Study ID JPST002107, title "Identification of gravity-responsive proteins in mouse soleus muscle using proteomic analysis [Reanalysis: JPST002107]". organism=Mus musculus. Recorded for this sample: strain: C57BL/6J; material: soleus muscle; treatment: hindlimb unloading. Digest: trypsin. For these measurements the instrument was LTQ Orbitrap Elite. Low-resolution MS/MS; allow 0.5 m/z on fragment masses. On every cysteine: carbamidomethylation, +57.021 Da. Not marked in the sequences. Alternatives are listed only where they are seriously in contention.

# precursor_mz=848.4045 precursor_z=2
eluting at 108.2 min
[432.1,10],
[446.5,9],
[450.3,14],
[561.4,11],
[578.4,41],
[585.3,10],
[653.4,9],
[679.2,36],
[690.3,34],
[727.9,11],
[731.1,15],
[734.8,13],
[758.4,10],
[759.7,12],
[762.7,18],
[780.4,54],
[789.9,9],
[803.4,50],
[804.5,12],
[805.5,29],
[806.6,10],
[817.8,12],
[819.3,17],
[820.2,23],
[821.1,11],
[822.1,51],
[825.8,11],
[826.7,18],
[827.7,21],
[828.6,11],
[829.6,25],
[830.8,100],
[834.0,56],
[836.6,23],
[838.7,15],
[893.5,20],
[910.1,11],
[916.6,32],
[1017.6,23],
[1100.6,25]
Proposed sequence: [+43.0058]-QFLEELLTTQCDR
Posterior probability: 0.90
Lower-ranked matches: none close
Modifications: carbamylation on the N-terminus
Theoretical neutral mass: 1694.7934 Da
Explained intensity: 39%
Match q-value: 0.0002
Order not shown by the fragments: Q1-E4, C11-R13
Assignments:
[432.1,10] (b3 or y3-H2O),
[446.5,9] (?),
[450.3,14] (y3),
[561.4,11] (b4),
[578.4,41] (y4),
[585.3,10] (?),
[653.4,9] (?),
[679.2,36] (y5),
[690.3,34] (b5),
[727.9,11] (?),
[731.1,15] (?),
[734.8,13] (?),
[758.4,10] (?),
[759.7,12] (?),
[762.7,18] (?),
[780.4,54] (y6),
[789.9,9] (?),
[803.4,50] (b6),
[804.5,12] (b6 isotope),
[805.5,29] (?),
[806.6,10] (?),
[817.8,12] (?),
[819.3,17] (?),
[820.2,23] (?),
[821.1,11] (?),
[822.1,51] (?),
[825.8,11] (?),
[826.7,18] (?),
[827.7,21] (?),
[828.6,11] (?),
[829.6,25] (?),
[830.8,100] (?),
[834.0,56] (?),
[836.6,23] (?),
[838.7,15] (?),
[893.5,20] (y7),
[910.1,11] (?),
[916.6,32] (b7),
[1017.6,23] (b8),
[1100.6,25] (b9-H2O)